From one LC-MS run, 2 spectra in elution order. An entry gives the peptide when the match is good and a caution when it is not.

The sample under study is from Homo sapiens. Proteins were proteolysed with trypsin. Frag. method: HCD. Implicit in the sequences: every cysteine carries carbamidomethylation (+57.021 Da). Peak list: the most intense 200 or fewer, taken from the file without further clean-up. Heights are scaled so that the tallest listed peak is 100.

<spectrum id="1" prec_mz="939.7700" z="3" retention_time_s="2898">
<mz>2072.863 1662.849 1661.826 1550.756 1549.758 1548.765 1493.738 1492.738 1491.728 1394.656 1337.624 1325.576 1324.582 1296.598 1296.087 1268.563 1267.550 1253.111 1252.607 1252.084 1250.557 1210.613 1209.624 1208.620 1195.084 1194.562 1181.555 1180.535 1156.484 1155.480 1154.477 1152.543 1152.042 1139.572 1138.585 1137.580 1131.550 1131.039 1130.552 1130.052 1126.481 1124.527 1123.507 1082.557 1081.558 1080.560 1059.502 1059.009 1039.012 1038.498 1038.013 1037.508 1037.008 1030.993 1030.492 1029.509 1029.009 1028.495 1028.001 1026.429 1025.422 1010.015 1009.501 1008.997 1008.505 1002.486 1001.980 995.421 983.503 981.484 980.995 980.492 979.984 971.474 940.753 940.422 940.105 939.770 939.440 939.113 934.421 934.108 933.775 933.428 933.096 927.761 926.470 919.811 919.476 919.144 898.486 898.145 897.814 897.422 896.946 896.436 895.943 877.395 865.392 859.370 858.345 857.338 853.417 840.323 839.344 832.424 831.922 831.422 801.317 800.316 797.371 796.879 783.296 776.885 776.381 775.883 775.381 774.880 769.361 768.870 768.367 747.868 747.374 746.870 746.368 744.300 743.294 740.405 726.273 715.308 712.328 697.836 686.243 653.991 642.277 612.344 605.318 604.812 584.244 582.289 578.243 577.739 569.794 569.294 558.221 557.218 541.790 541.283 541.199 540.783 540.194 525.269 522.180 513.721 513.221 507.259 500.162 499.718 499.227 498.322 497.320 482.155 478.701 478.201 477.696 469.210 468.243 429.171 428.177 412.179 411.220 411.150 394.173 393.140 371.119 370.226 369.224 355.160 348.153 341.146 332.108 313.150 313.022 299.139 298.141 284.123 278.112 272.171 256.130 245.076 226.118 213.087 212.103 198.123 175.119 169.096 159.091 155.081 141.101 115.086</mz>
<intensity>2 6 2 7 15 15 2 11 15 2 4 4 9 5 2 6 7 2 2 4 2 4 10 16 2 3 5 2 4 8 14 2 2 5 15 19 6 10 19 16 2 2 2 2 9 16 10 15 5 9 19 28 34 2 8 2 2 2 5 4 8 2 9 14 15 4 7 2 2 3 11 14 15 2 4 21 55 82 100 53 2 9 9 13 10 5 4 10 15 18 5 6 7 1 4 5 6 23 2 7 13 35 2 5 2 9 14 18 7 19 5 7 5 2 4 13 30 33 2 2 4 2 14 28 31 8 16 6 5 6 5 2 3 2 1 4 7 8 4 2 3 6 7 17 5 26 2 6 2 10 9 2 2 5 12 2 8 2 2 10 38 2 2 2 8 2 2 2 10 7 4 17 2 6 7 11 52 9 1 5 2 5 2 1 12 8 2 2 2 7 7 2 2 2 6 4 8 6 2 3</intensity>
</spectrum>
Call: (ac)-QGSDEWGGPAELGPGEAGPGWQDKPPR (prob. 99%)
Molecular formula: C123H177N35O42
Peak identities:
mz,ion
939.770,precursor(3+)
940.105,precursor(3+)+i
369.224,y3
497.320,y4
1037.008,y21(2+)
774.880,y15(2+)
746.368,y14(2+)
775.381,y15(2+)+i
1037.508,y21(2+)+i
746.870,y14(2+)+i
1038.013,y21(2+)+2i
1130.552,y22(2+)+i
1137.580,y10
831.422,y16(2+)
569.294,y10(2+)
1080.560,y9
1130.052,y22(2+)
1208.620,y11
1138.585,y10+i
1008.505,y20(2+)
1549.758,y15+i
1491.728,y14
979.984,y19(2+)
1548.765,y15
747.374,y14(2+)+2i
980.492,y19(2+)+i
831.922,y16(2+)+i
775.883,y15(2+)+2i
298.141,internal PAE
980.995,y19(2+)+2i
1492.738,y14+i
370.226,y3+i
540.783,y9(2+)
498.322,y4+i
1209.624,y11+i
1081.558,y9+i
832.424,y16(2+)+2i
355.160,internal GPAE
604.812,y11(2+)
284.123,internal PGE
159.091,immonium W
1550.756,y15+2i
605.318,y11(2+)+i
412.179,internal PGEAG
245.076,internal DE
226.118,internal GPA
569.794,y10(2+)+i
155.081,internal GP
895.943,y17(2+)
175.119,y1
541.283,y9(2+)+i
740.405,y6
1028.001,y21-H2O(2+)
341.146,internal GPGE
169.096,internal PA
612.344,y5
1252.084,y24(2+)
584.244,internal PGWQD
776.381,y15(2+)+3i
411.220,internal PAEL
1194.562,y23(2+)
1493.738,y14+2i
1028.495,y21-H2O(2+)+i
272.171,y2
332.108,internal SDE
1661.826,y16
212.103,internal GGP
1082.557,y9+2i
468.243,internal PAELG
983.503,y8
971.474,y19-NH3(2+)
141.101,internal PA-CO
697.836,y13(2+)

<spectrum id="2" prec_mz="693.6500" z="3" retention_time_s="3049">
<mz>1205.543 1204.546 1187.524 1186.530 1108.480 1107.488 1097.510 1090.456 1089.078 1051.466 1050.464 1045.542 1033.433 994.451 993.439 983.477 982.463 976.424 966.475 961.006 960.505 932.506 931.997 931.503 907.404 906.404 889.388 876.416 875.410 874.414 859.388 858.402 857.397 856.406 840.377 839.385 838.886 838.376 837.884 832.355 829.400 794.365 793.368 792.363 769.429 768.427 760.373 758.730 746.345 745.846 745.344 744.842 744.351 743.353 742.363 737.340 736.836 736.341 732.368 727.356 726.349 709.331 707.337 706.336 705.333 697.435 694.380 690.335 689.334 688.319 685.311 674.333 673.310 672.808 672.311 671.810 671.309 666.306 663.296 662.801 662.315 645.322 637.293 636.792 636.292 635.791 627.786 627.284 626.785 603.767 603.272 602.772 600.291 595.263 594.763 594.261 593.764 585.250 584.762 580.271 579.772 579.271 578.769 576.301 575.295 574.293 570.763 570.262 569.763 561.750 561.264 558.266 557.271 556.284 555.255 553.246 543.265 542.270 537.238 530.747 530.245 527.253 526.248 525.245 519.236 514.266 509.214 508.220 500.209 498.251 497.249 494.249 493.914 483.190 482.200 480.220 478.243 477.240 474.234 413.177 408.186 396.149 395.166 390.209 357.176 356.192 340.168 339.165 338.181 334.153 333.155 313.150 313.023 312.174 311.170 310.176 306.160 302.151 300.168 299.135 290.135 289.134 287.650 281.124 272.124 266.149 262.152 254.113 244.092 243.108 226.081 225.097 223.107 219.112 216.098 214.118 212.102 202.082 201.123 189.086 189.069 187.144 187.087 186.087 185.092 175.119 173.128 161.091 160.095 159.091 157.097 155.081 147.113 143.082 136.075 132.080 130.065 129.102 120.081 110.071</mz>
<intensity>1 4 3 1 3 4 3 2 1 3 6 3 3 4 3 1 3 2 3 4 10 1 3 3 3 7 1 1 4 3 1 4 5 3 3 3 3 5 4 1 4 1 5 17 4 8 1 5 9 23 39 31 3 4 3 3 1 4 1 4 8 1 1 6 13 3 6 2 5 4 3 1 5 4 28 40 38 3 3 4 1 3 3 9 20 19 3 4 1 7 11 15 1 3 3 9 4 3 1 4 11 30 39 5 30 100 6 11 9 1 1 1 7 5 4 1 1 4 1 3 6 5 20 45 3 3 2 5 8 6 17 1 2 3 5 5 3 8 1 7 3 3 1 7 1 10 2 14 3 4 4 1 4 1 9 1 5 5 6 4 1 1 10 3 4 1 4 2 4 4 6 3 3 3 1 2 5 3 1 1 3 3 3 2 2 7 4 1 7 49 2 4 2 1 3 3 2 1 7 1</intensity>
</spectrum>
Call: QNLWFAN(deam)PGGSNSMPSQSR (prob. 75%); QNLWFANPGGSNSMPSQSR with an M+1 precursor (prob. 25%)
Deamidation and a 13C precursor both add about 1 Da.
Peak identities under the best match:
mz,ion
574.293,y5
159.091,immonium W
525.245,b4-NH3
575.295,y5+i
526.248,b4-NH3+i
792.363,y7
602.772,y12(2+)
339.165,b3-NH3
705.333,y6
603.272,y12(2+)+i
287.650,y5(2+)
356.192,b3
594.261,y12-NH3(2+)
477.240,y4
500.209,internal PGGSNS
906.404,y8
120.081,immonium F
413.177,internal PGGSN
160.095,immonium W+i
557.271,y5-NH3
175.119,y1
390.209,y3
226.081,b2-NH3
706.336,y6+i
300.168,internal LW
1050.464,y10
689.334,b5
793.368,y7+i
306.160,internal WF-CO
212.102,internal PGG
857.397,b7-H2O
556.284,y5-H2O
576.301,y5+2i
527.253,b4-NH3+2i
1107.488,y11
299.135,internal PGGS
262.152,y2
243.108,b2
155.081,internal PG
334.153,internal WF
875.410,b7
858.402,b7-H2O+i
593.764,y12-H2O(2+)
743.353,b6-NH3
542.270,b4
994.451,y9+i
1204.546,y12
1051.466,y10+i
744.351,b6-NH3+i
1033.433,y10-NH3
742.363,b6-H2O
594.763,y12-NH3(2+)+i
907.404,y8+i
993.439,y9
202.082,internal SN
219.112,internal FA
338.181,b3-H2O
595.263,y12-NH3(2+)+2i
478.243,y4+i
225.097,b2-H2O
690.335,b5+i
157.097,internal PS-CO
1090.456,y11-NH3
976.424,y9-NH3
185.092,internal PS
340.168,b3-NH3+i
889.388,y8-NH3
1186.530,y12-H2O
760.373,b6
216.098,internal SQ
876.416,b7+i
313.150,internal PSQ
707.337,y6+2i
794.365,y7+2i
1205.543,y12+i